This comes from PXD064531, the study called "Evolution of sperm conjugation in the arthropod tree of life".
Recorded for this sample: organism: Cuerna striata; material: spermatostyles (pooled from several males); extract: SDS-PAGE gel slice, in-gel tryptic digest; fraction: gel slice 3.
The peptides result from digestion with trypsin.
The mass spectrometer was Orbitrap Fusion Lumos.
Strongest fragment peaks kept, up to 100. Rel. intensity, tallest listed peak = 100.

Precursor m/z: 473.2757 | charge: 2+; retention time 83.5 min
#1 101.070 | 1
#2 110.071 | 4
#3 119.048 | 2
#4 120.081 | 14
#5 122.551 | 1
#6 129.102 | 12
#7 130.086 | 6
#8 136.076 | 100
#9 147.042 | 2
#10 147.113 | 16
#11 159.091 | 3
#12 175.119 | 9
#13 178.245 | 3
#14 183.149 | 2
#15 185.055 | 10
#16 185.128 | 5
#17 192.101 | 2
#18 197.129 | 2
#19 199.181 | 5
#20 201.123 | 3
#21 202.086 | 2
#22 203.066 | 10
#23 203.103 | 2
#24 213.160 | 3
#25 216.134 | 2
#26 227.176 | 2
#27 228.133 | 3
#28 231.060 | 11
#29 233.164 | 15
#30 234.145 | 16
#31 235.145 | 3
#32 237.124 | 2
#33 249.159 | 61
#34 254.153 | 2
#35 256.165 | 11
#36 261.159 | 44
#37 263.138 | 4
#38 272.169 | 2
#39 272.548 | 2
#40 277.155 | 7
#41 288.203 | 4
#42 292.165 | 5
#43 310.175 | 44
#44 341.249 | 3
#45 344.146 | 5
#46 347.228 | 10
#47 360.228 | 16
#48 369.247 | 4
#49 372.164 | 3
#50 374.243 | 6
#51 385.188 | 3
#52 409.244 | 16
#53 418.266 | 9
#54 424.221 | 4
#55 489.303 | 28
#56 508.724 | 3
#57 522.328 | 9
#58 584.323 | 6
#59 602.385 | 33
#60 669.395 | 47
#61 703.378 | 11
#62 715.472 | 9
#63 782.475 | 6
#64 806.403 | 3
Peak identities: 147.11 y1+ +K | 310.18 y2+ +Y | 409.24 y3+ +V | 522.33 y4+ +L | 669.40 y5+ +F | 782.48 y6+ +I | 277.16 b2+ +YI | 424.22 b3+ +F | 129.10 y1-H2O+ | 130.09 y1-NH3+ | 292.17 y2-H2O+ | 249.16 a2+ | 213.16 int(LV) | 233.16 int(IF-CO) | 235.15 int(VY-CO) | 261.16 int(IF) | 263.14 int(VY) | 360.23 int(FLV) | 374.24 int(IFL) | 120.08 F immonium | 136.08 Y immonium
Plausible peptides: {"YIFLVYK": 0.99}
Molecular formula: C50H72N8O10; Monoisotopic mass: 944.5371 Da; Error: -0.3 ppm; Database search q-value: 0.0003; Order not shown by the fragments: none
Further peaks fit a co-eluting peptide: DDILAALSK, 2+, precursor 473.27. Ions: 231.06 b2+ | 234.15 y2+ | 344.15 b3+ | 347.23 y3+ | 418.27 y4+ | 489.30 y5+ | 602.39 y6+ | 715.47 y7+